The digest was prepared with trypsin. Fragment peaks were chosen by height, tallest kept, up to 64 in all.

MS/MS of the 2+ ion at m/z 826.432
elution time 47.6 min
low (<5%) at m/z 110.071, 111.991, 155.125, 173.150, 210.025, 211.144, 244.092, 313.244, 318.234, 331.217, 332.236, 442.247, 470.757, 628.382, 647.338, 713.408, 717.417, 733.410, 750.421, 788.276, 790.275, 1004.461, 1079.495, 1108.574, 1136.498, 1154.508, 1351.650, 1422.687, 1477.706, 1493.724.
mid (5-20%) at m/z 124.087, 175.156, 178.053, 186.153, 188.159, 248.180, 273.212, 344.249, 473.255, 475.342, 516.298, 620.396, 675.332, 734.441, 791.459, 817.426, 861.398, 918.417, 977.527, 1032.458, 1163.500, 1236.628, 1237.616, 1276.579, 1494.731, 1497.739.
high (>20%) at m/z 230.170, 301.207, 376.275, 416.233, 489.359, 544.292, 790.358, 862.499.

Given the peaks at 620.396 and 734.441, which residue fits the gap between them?
With a residue mass of 114.043, asparagine (N) matches the gap of 114.045.

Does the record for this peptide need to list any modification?
Yes, as follows: a TMT 6/10/11-plex tag on the N-terminus and a TMT 6/10/11-plex tag on K12.

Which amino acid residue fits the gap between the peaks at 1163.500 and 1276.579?
The gap amounts to 113.079; the matching residue is leucine or isoleucine (L/I) at residue mass 113.084.

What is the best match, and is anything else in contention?
[TMT6plex]-ADGAMDAGNMLK[TMT6plex]
Confidence: firm

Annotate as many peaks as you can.
y1+ +K[TMT6plex] = 376.275 | y2+ +L = 489.359 | y3+ +M = 620.396 | y4+ +N = 734.441 | y5+ +G = 791.459 | y6+ +A = 862.499 | y7+ +D = 977.527 | y8+ +M = 1108.574 | y10+ +GA = 1236.628 | y11+ +D = 1351.650 | b1+ +[TMT6plex]-A = 301.207 | b2+ +D = 416.233 | b3+ +G = 473.255 | b4+ +A = 544.292 | b5+ +M = 675.332 | b6+ +D = 790.358 | b7+ +A = 861.398 | b8+ +G = 918.417 | b9+ +N = 1032.458 | b10+ +M = 1163.500 | b11+ +L = 1276.579 | y4-NH3+ = 717.417 | a1+ = 273.212 | a4+ = 516.298 | a5+ = 647.338 | a9+ = 1004.461 | parent-H2O++ = 817.426 | int(DGA) = 244.092 | tag ion = 230.170

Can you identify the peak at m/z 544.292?
For m/z 544.292, the assignment is b4+: the first 4 residues (ADGA), charge 1+.

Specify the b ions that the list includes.
b1, b2, b3, b4, b5, b6, b7, b8, b9, b10 and b11.

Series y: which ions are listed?
y1, y2, y3, y4, y5, y6, y7, y8, y10 and y11.